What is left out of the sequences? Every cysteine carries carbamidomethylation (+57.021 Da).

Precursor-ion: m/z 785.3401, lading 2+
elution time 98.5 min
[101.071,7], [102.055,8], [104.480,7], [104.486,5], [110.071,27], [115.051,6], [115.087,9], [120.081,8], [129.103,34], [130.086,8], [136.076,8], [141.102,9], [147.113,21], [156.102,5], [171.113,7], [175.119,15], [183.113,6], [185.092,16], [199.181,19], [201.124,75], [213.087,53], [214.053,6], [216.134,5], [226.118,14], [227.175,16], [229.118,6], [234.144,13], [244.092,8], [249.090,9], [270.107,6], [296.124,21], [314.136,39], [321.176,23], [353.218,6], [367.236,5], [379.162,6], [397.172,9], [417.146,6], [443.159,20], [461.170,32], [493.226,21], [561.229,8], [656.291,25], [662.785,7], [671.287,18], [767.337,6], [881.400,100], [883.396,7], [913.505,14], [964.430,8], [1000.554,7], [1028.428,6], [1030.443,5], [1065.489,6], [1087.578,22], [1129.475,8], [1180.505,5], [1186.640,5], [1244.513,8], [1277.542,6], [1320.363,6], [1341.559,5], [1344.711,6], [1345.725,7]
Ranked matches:
* DLPDTM(+15.99)PQYGDSSK, 0.99
Modified residues: oxidation on M6
Calculated monoisotopic mass: 1568.6665 Da
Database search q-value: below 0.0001
Species: Bordetella bronchiseptica
Order not fixed by the main ion series: D1-L2, P7-Q8, G10-D11
Fragment matches: 147.113 -> y1 | 234.144 -> y2 | 321.176 -> y3 | 493.226 -> y5 | 656.291 -> y6 | 881.400 -> y8 | 1028.428 -> y9 | 1129.475 -> y10 | 1244.513 -> y11 | 1341.559 -> y12 | 671.287 -> y12 2+ | 229.118 -> b2 | 129.103 -> y1-H2O | 130.086 -> y1-NH3 | 216.134 -> y2-H2O | 964.430 -> y9-CH4SO | 1065.489 -> y10-CH4SO | 1180.505 -> y11-CH4SO | 201.124 -> a2 | 296.124 -> internal PDT-H2O | 314.136 -> internal PDT | 461.170 -> internal PDTM(+15.99) | 561.229 -> internal PQYGD | 101.071 -> immonium Q | 136.076 -> immonium Y

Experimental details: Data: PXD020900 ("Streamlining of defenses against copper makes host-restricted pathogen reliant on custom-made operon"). Species sampled: Bordetella bronchiseptica. The study examines how Bordetella species cope with copper excess. Bacteria grown in Stainer-Scholte medium with or without 2 mM CuSO4 were analysed by shotgun proteomics of soluble and insoluble fractions to find copper-induced proteins. Proteins were cut into peptides with trypsin. Instrument of acquisition: Q Exactive.